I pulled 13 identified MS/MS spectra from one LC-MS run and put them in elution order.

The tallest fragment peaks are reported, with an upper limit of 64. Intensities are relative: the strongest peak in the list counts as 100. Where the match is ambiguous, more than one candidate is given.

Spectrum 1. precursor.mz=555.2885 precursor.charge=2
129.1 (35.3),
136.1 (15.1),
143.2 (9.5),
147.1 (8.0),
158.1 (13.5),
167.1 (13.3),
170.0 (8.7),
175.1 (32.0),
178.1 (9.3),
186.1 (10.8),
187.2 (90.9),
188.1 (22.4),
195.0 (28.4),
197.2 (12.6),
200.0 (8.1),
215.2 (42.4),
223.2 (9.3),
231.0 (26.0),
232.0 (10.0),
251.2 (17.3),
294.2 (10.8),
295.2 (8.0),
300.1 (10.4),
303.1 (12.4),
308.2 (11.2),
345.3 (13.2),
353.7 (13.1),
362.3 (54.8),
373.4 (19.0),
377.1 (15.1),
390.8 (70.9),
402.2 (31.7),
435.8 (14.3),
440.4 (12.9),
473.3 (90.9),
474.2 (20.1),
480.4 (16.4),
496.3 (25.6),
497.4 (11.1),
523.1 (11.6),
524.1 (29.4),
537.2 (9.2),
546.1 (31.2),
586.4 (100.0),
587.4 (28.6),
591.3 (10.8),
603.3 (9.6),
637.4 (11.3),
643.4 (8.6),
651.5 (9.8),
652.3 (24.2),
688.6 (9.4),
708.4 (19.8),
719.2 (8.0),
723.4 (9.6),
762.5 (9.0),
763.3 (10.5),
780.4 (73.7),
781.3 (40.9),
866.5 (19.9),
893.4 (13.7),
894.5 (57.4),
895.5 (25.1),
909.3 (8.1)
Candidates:
1. DDVGHLAVGAR | 0.99
Chemical formula: C46H76N16O16
Calculated mass: 1108.5625 Da
Precursor mass error: -0.1 ppm
Bond coverage: 8 of 10
Ion assignments: 158.1 (y1-NH3+), 175.1 (y1+), 231.0 (b2+), 303.1 (y3+), 362.3 (y7++), 390.8 (y8++), 402.2 (y4+), 440.4 (y9++), 473.3 (y5+), 474.2 (y5+ iso1), 524.1 (b5+), 546.1 (p-H2O++), 586.4 (y6+), 587.4 (y6+ iso1), 637.4 (b6+), 708.4 (b7+), 723.4 (y7+), 780.4 (y8+), 781.3 (y8+ iso1)

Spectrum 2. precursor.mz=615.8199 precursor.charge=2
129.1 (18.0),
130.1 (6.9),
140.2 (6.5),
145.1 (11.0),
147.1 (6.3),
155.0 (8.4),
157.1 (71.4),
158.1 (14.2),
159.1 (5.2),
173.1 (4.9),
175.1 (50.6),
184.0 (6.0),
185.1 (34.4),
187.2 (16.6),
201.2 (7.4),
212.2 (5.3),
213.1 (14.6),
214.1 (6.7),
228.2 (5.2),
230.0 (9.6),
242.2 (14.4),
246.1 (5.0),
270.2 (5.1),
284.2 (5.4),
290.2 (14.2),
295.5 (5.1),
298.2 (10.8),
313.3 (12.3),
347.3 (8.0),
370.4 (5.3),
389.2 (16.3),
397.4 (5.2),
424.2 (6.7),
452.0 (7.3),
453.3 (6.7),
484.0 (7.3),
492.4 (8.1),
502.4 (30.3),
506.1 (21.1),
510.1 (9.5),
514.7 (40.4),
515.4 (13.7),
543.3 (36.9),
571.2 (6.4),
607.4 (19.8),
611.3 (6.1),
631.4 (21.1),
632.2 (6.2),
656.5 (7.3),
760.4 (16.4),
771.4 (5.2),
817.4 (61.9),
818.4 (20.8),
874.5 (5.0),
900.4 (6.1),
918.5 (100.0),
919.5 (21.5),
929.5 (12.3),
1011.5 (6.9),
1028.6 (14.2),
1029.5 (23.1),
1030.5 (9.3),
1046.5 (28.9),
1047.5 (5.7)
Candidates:
1. ALQTGEELVDR | 0.99
Chemical formula: C51H87N15O20
Calculated mass: 1229.6252 Da
Precursor mass error: +0.1 ppm
Bond coverage: 9 of 10
Ion assignments: 157.1 (a2+ or y1-H2O+), 175.1 (y1+), 185.1 (b2+), 290.2 (y2+), 313.3 (b3+), 389.2 (y3+), 453.3 (b5-H2O+), 502.4 (y4+), 631.4 (y5+), 632.2 (y5+ iso1), 760.4 (y6+), 817.4 (y7+), 818.4 (y7+ iso1), 900.4 (y8-H2O+), 918.5 (y8+), 919.5 (y8+ iso1), 1029.5 (y9-NH3+), 1030.5 (y9-NH3+ iso1), 1046.5 (y9+), 1047.5 (y9+ iso1)

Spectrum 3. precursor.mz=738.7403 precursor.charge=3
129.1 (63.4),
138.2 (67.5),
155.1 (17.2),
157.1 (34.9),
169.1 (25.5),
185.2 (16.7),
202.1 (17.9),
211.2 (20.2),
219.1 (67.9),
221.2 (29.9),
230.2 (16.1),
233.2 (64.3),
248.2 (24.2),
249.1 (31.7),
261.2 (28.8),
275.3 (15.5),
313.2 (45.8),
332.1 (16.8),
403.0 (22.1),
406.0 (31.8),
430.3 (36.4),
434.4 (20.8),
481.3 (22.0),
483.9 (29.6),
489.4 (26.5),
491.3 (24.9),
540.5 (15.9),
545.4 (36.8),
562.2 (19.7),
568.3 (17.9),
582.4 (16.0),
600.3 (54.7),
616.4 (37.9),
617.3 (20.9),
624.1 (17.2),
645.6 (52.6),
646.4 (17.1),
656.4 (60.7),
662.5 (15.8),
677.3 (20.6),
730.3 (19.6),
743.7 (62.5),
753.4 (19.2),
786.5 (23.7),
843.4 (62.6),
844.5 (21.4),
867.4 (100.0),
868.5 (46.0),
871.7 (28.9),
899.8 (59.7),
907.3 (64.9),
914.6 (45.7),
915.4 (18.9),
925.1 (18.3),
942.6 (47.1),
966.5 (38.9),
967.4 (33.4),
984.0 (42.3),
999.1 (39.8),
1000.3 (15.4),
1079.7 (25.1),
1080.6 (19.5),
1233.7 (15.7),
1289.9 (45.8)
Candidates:
1. M(+15.99)TPAPSKPVPILVGGHADAALR | 0.99
Chemical formula: C98H164N28O28S
Calculated mass: 2213.1991 Da
Precursor mass error: +0.0 ppm
Bond coverage: 12 of 21
Ion assignments: 157.1 (y1-H2O+), 221.2 (a2+), 249.1 (b2+), 406.0 (y8++), 430.3 (y4+), 434.4 (y9++), 483.9 (y10++), 540.5 (y11++), 545.4 (y5+), 568.3 (b11++), 600.3 (y18+++), 616.4 (y6+), 645.6 (y13++), 656.4 (y20+++), 743.7 (y15++), 753.4 (y7+), 867.4 (y9+), 868.5 (y9+ iso1), 899.8 (y18++), 966.5 (y10+), 984.0 (y20++), 1079.7 (y11+), 1080.6 (y11+ iso1), 1289.9 (y13+)

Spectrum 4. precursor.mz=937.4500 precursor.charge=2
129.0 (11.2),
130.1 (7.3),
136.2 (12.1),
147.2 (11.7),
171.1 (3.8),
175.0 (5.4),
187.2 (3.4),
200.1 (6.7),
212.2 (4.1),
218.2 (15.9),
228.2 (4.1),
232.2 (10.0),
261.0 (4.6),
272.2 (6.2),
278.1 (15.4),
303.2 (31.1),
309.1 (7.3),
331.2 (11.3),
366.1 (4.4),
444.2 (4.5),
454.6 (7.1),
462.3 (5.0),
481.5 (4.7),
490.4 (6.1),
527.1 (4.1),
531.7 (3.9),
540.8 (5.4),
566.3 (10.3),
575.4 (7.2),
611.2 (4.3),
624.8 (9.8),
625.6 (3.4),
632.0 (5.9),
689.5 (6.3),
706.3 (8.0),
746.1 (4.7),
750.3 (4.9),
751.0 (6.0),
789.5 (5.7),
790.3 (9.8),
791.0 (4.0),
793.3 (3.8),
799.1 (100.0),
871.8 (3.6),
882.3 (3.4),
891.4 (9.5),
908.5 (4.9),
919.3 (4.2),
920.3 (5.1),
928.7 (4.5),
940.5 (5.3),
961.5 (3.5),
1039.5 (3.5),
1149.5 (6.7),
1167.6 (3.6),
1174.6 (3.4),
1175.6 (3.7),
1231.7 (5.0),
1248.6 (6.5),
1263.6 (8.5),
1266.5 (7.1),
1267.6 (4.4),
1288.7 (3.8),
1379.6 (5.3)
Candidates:
1. YNPPNGGPADSDATSVIAK | 0.99
Chemical formula: C80H124N22O30
Calculated mass: 1872.8854 Da
Precursor mass error: +0.0 ppm
Bond coverage: 9 of 18
Ion assignments: 129.0 (y1-H2O+), 147.2 (y1+), 200.1 (y2-H2O+), 218.2 (y2+), 261.0 (b2-NH3+), 278.1 (b2+), 331.2 (y3+), 444.2 (a4+), 689.5 (y7+), 799.1 (y17++), 891.4 (y9+), 1167.6 (b12-H2O+), 1174.6 (y12+), 1231.7 (y13+), 1288.7 (y14+)

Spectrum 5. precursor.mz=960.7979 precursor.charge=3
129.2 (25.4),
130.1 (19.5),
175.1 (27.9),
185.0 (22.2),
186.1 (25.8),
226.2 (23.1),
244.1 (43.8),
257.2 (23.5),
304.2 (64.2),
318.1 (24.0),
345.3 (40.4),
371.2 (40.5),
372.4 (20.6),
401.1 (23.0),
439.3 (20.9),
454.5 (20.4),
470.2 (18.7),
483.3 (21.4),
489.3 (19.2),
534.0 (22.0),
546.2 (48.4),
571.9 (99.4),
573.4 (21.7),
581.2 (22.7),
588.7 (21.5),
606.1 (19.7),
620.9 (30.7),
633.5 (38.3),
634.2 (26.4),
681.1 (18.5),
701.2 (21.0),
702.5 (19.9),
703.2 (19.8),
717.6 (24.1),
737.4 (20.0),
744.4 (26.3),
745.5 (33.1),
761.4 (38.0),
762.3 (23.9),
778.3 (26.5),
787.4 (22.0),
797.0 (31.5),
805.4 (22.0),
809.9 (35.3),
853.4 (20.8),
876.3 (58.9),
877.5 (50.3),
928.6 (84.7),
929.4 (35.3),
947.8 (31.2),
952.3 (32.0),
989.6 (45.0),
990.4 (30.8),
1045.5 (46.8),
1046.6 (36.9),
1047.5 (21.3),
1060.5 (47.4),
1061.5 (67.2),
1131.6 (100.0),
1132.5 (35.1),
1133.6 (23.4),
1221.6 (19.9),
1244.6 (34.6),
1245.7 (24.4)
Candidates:
1. VNQQQADKM(+15.99)TSGQGFIAALDQSGGSTPK | 0.99
Chemical formula: C119H194N36O45S
Calculated mass: 2879.3719 Da
Precursor mass error: -0.0 ppm
Bond coverage: 13 of 27
Ion assignments: 186.1 (a2+), 226.2 (y2-H2O+), 244.1 (y2+), 345.3 (y3+), 470.2 (b4+), 489.3 (y5+), 546.2 (y6+), 581.2 (b5-NH3+ or b10++), 633.5 (y7+), 744.4 (y8-NH3+), 745.5 (b14++), 761.4 (y8+), 762.3 (y8+ iso1), 876.3 (y9+), 989.6 (y10+), 990.4 (y10+ iso1), 1060.5 (y11+), 1131.6 (y12+), 1132.5 (y12+ iso1), 1244.6 (y13+), 1245.7 (y13+ iso1)

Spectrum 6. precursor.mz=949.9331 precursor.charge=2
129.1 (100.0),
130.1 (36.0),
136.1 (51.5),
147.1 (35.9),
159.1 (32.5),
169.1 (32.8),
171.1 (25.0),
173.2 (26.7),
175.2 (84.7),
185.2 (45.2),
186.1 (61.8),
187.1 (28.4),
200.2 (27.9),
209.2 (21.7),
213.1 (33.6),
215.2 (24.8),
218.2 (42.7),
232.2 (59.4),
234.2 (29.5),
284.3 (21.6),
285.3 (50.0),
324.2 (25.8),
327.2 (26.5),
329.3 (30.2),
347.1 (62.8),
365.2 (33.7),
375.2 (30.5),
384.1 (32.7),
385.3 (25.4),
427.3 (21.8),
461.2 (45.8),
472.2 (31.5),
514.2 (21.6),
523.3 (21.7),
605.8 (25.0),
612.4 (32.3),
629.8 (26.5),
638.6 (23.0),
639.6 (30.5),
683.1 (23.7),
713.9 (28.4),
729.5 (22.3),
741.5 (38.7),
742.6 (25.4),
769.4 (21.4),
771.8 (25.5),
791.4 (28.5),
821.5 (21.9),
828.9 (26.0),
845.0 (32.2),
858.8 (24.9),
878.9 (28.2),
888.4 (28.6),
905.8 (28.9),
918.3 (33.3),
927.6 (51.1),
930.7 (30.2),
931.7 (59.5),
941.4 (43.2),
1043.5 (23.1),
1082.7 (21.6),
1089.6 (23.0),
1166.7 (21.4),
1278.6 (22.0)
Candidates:
1. STGEVM(+15.99)GIDHDFGTAFAK | 0.90
Chemical formula: C82H123N21O29S
Calculated mass: 1897.8516 Da
Precursor mass error: +0.0 ppm
Bond coverage: 7 of 17
Ion assignments: 129.1 (y1-H2O+), 147.1 (y1+), 171.1 (b2-H2O+), 200.2 (y2-H2O+), 218.2 (y2+ or a3+), 347.1 (y3-H2O+ or a4+), 365.2 (y3+), 375.2 (b4+), 741.5 (y7+), 791.4 (b8+), 888.4 (b9-H2O+), 1043.5 (b10+), 1278.6 (y12+)

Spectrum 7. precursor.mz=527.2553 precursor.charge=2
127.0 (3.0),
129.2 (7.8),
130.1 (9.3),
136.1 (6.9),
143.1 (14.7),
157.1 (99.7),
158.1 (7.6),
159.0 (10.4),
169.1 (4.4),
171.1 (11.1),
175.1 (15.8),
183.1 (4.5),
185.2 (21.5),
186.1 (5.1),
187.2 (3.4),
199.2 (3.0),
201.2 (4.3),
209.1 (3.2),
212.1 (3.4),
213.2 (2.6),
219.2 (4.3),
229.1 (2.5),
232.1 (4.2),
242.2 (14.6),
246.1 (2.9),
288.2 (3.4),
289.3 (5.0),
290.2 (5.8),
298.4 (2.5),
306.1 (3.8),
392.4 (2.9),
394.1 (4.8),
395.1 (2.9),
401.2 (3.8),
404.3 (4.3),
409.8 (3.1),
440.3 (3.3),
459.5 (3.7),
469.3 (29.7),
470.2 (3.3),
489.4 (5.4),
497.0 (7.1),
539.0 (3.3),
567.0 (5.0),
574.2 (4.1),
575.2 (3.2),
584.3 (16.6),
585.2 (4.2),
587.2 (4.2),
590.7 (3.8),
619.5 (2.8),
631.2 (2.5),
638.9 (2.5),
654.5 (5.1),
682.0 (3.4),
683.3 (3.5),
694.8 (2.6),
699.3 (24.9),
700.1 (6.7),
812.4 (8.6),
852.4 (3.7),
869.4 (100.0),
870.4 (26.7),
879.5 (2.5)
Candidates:
1. AIGIDDYMR | 0.99
Chemical formula: C45H72N12O15S
Calculated mass: 1052.4961 Da
Precursor mass error: -0.0 ppm
Bond coverage: 7 of 8
Ion assignments: 136.1 (Y immonium), 157.1 (a2+), 175.1 (y1+), 185.2 (b2+), 242.2 (b3+), 288.2 (y2-H2O+), 306.1 (y2+), 469.3 (y3+), 584.3 (y4+), 699.3 (y5+), 700.1 (y5+ iso1), 812.4 (y6+), 852.4 (y7-NH3+), 869.4 (y7+), 870.4 (y7+ iso1), 879.5 (b8+)

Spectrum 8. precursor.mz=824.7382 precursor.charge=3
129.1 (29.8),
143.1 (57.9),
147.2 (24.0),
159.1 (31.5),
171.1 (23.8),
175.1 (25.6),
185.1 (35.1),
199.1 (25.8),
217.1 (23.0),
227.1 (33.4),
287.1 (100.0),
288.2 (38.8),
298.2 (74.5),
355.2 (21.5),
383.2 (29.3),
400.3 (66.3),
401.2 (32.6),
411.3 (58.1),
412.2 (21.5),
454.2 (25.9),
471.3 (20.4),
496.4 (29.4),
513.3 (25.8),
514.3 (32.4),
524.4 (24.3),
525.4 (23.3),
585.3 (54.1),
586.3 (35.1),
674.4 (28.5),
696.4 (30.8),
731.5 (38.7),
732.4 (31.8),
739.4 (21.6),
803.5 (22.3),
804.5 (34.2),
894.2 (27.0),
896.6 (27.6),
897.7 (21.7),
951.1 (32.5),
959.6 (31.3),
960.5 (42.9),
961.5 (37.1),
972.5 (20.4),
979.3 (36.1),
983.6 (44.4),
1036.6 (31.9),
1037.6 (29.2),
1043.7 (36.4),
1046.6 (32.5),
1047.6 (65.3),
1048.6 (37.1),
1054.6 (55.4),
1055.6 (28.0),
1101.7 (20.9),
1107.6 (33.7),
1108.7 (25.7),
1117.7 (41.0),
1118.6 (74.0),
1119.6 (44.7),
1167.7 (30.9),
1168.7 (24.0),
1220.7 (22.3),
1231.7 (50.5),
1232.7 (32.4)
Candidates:
1. GLTDEGLGAHLFLGKGEENSGGADK | 0.90
Chemical formula: C105H166N30O39
Calculated mass: 2471.1928 Da
Precursor mass error: -0.0 ppm
Bond coverage: 5 of 24
Ion assignments: 129.1 (y1-H2O+), 143.1 (a2+), 147.2 (y1+), 171.1 (b2+), 894.2 (y18++), 979.3 (y20++), 1043.7 (y21++)

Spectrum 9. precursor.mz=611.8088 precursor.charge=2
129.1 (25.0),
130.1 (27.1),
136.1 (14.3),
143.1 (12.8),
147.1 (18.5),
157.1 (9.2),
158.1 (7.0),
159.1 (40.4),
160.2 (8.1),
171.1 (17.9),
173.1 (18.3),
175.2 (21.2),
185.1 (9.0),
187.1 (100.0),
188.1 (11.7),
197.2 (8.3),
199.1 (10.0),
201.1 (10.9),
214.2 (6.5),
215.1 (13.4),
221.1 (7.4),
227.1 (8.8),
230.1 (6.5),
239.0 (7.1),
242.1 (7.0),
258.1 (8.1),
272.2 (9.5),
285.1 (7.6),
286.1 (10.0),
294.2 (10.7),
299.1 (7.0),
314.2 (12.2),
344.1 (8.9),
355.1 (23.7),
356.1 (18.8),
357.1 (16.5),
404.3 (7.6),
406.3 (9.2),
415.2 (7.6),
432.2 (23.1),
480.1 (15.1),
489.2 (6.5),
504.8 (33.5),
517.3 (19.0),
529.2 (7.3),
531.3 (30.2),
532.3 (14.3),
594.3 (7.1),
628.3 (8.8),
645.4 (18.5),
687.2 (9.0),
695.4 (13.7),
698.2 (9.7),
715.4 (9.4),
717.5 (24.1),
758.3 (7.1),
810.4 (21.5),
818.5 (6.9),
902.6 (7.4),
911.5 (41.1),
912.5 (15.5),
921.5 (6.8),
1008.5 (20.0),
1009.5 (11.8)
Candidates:
1. TLPTDTNWFK | 0.99
Chemical formula: C57H83N13O17
Calculated mass: 1221.6030 Da
Precursor mass error: +0.0 ppm
Bond coverage: 6 of 9
Ion assignments: 129.1 (y1-H2O+), 130.1 (y1-NH3+), 147.1 (y1+), 159.1 (W immonium), 187.1 (a2+), 197.2 (b2-H2O+), 215.1 (b2+), 294.2 (y2+ or b3-H2O+), 504.8 (y8++), 594.3 (y4+), 695.4 (y5+), 715.4 (a7+), 810.4 (y6+), 911.5 (y7+), 912.5 (y7+ iso1), 1008.5 (y8+), 1009.5 (y8+ iso1)

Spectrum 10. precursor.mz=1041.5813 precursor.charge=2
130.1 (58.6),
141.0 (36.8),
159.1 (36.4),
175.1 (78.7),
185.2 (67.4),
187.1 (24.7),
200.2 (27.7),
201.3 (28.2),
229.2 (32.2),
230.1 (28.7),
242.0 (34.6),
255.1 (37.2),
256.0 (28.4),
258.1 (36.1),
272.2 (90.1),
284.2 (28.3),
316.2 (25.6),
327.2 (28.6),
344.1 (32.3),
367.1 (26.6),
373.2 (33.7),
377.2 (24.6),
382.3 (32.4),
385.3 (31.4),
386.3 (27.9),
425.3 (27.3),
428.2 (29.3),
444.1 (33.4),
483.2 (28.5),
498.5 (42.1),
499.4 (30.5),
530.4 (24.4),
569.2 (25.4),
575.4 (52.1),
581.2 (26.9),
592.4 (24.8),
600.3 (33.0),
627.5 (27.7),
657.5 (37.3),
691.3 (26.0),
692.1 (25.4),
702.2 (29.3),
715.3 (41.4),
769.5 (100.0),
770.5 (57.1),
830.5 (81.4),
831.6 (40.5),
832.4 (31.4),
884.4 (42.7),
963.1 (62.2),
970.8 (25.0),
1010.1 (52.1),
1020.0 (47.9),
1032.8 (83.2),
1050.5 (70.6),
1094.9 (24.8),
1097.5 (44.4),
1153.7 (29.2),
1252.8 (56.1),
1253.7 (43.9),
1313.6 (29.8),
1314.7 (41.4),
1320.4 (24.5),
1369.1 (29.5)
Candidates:
1. SVVTGRDDVVGLDSAIILPR | 0.99
Chemical formula: C90H156N26O30
Calculated mass: 2081.1481 Da
Precursor mass error: -0.0 ppm
Bond coverage: 12 of 19
Ion assignments: 159.1 (a2+), 175.1 (y1+), 187.1 (b2+), 258.1 (a3+), 272.2 (y2+), 385.3 (y3+), 444.1 (b5+), 498.5 (y4+), 600.3 (b6+), 657.5 (b13++), 715.3 (b7+), 769.5 (y7+), 770.5 (y7+ iso1), 830.5 (b8+), 831.6 (b8+ iso1), 884.4 (y8+), 1032.8 (p-H2O++), 1153.7 (y11+), 1252.8 (y12+), 1253.7 (y12+ iso1), 1313.6 (b13+)

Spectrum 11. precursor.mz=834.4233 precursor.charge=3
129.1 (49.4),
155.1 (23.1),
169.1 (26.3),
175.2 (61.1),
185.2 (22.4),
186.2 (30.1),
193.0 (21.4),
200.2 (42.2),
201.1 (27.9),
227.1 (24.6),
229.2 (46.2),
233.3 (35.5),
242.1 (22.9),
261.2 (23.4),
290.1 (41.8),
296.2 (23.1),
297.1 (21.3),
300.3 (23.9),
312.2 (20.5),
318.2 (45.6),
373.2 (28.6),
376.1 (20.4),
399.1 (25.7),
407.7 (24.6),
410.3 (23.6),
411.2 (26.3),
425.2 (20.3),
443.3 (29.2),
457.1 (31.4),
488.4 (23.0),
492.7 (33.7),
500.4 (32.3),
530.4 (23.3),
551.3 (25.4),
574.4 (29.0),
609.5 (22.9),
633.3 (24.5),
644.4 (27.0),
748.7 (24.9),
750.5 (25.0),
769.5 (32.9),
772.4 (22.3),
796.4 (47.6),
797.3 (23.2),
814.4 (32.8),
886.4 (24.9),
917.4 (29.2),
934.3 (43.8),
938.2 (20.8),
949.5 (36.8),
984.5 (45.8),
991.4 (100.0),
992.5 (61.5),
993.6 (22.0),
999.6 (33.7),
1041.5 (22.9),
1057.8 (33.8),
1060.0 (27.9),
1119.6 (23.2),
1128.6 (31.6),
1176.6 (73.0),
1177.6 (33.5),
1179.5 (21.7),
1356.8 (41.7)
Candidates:
1. ETGKEVVAVAIDLGQGGEDMEVVR | 0.99
Chemical formula: C105H177N29O39S
Calculated mass: 2500.2479 Da
Precursor mass error: +0.1 ppm
Bond coverage: 11 of 23
Ion assignments: 175.2 (y1+), 373.2 (y3+), 407.7 (b8++), 457.1 (b9++), 492.7 (b10++), 633.3 (y5+), 644.4 (b6+), 750.5 (y14-H2O++), 796.4 (b8-H2O+), 797.3 (b8-H2O+ iso1), 814.4 (b8+), 917.4 (y8-NH3+), 934.3 (y8+), 984.5 (b10+), 991.4 (y9+), 992.5 (y9+ iso1), 1119.6 (y10+), 1176.6 (y11+), 1177.6 (y11+ iso1)

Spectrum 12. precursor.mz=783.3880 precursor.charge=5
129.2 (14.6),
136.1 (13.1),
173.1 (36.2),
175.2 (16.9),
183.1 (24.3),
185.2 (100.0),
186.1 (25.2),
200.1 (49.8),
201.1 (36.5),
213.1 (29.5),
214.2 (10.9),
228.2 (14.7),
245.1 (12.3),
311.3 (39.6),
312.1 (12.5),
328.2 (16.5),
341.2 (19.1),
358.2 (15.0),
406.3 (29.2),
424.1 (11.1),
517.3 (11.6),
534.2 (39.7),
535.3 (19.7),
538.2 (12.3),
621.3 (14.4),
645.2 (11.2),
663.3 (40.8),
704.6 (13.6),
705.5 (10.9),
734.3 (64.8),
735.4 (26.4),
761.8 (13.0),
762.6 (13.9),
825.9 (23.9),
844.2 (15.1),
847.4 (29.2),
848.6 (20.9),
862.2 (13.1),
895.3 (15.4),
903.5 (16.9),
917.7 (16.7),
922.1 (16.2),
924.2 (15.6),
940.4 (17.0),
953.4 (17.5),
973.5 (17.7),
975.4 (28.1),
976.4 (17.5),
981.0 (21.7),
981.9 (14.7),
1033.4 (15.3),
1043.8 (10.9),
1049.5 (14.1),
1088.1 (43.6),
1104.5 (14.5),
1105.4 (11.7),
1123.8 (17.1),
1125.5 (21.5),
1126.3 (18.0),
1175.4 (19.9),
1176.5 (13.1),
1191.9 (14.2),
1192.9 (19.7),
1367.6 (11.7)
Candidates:
1. IVQAQIDEVVHNAIHGLDHDEEKFAEQLAEQGSSR | 0.99
Chemical formula: C167H262N50O59
Calculated mass: 3911.9038 Da
Precursor mass error: -0.1 ppm
Bond coverage: 15 of 34
Ion assignments: 175.2 (y1+), 185.2 (a2+), 213.1 (b2+), 245.1 (y2-NH3+), 341.2 (b3+), 406.3 (y4+), 534.2 (y5+), 645.2 (y6-H2O+), 663.3 (y6+), 734.3 (y7+), 735.4 (y7+ iso1), 847.4 (y8+), 940.4 (y25+++), 975.4 (y9+), 976.4 (y9+ iso1), 981.0 (y17++), 1104.5 (y10+), 1105.4 (y10+ iso1), 1123.8 (y20++), 1125.5 (y30+++), 1175.4 (y11+), 1176.5 (y11+ iso1), 1191.9 (y21++ or y32+++)

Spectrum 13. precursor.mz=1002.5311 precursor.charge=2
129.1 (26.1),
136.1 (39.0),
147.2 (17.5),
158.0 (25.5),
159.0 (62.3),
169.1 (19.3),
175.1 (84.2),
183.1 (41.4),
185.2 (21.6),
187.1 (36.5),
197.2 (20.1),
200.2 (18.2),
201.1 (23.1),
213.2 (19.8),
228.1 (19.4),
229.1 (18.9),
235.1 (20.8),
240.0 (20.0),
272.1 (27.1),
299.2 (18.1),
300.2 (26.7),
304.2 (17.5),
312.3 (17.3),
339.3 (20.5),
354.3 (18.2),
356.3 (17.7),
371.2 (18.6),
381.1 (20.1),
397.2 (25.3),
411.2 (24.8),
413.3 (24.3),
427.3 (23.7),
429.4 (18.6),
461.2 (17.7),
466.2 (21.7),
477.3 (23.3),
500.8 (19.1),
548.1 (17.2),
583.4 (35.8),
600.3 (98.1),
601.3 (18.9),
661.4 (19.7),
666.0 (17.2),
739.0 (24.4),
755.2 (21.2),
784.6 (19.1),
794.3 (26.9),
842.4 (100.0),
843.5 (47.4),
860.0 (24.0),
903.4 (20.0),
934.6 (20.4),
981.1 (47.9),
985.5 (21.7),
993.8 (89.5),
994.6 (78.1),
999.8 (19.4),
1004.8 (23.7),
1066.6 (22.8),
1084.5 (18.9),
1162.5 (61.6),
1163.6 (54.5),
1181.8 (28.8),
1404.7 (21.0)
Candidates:
1. RDTVVYSILDIEWPAAR | 0.90
Chemical formula: C91H142N24O27
Calculated mass: 2003.0476 Da
Precursor mass error: +0.0 ppm
Bond coverage: 5 of 16
Ion assignments: 129.1 (a1+), 136.1 (Y immonium), 158.0 (y1-NH3+), 159.0 (W immonium), 175.1 (y1+), 228.1 (y2-H2O+), 272.1 (b2+), 299.2 (y3-H2O+), 300.2 (y3-NH3+), 397.2 (y4-NH3+), 583.4 (y10-H2O++ or y5-NH3+), 600.3 (y5+), 601.3 (y5+ iso1), 842.4 (y7+), 843.5 (y7+ iso1), 934.6 (b8+), 993.8 (p-H2O++), 1162.5 (b10+), 1163.6 (b10+ iso1), 1404.7 (b12+)

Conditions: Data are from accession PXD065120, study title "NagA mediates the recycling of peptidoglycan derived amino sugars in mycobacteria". The sample was obtained from Mycolicibacterium smegmatis. Experimental condition: material: whole cells; medium: Middlebrook 7H9; time: mid-exponential phase (OD600 0.8); genotype: nagA deletion mutant. The digesting enzyme was trypsin. These spectra were measured on Orbitrap Fusion. Fragment tolerance: 0.5 m/z.